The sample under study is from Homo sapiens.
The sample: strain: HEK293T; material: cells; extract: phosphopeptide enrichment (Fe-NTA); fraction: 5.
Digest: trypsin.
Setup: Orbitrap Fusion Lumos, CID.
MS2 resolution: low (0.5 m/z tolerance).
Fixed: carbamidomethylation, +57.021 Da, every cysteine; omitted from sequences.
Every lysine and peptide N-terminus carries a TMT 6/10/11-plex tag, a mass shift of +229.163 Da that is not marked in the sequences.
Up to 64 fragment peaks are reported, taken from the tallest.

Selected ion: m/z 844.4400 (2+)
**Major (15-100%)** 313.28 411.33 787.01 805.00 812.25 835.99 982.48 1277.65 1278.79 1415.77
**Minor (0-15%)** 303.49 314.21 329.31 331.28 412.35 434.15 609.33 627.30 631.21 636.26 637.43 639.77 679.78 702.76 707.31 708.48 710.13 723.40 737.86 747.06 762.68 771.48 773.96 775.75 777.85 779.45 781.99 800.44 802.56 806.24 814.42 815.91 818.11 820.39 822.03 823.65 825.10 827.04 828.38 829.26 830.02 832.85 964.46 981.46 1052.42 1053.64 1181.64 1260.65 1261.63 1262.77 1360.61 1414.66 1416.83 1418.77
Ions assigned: 329.31 [y3], 411.33 [b1], 412.35 [b1 isotope], 609.33 [b4-H3PO4], 636.26 [b3], 707.31 [b4], 964.46 [y10-NH3], 981.46 [y10], 1260.65 [b10], 1277.65 [y13], 1415.77 [b13-H3PO4]
Leading candidate: T[+79.9663]PQAPASANLVGPR [0.99]
Calculated mass: 1686.8657 Da; Explained intensity: 17%; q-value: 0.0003; Protein match: Serine/arginine repetitive matrix protein 2 (SRRM2, Q9UQ35); Position in protein: 2329-2342